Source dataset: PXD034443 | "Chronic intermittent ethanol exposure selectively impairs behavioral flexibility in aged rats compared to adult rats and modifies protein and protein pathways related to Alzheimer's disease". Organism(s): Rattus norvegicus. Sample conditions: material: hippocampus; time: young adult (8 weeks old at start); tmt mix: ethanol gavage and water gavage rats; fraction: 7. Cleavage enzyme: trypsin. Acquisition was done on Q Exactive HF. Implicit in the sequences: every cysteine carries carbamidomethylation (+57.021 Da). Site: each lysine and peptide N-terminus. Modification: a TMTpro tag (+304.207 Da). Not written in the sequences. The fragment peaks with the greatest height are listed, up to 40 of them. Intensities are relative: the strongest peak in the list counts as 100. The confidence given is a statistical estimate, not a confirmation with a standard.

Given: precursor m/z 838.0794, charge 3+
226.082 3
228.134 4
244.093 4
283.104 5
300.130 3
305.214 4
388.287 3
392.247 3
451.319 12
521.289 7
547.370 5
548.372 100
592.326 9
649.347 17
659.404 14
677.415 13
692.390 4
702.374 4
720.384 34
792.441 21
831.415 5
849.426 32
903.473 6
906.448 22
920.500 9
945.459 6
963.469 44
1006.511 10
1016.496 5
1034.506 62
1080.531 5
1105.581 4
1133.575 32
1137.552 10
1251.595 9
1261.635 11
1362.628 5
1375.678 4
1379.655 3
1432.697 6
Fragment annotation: internal VQ (228.134) | internal QD (244.093) | internal QNG (300.130) | whole tag (305.214) | b1+ (392.247) | y1+ (451.319) | b2+ (521.289) | y2+ (548.372) | b3+ (592.326) | b4+ (649.347) | y3-H2O+ (659.404) | y3+ (677.415) | a5+ (692.390) | b5-H2O+ (702.374) | b5+ (720.384) | y4+ (792.441) | b6-H2O+ (831.415) | b6+ (849.426) | y5-NH3+ (903.473) | b7+ (906.448) | y5+ (920.500) | b8-H2O+ (945.459) | b8+ (963.469) | a9+ (1006.511) | b9-H2O+ (1016.496) | b9+ (1034.506) | y6+ (1080.531) | a10+ (1105.581) | b10+ (1133.575) | y7+ (1137.552) | y8+ (1251.595) | b11+ (1261.635) | y9-NH3+ (1362.628) | b12+ (1375.678) | y9+ (1379.655) | b13+ (1432.697)
Leading candidate: SEAGAEGGAVQNGCQDEPK (99%)
Molecular formula: C90[13C]14H168N26[15N]4O39S
Calculated mass: 2511.2157 Da
Precursor mass error: +0.3 ppm
Bond coverage: 18 of 18
Organism: Rattus norvegicus
Order not shown by the fragments: none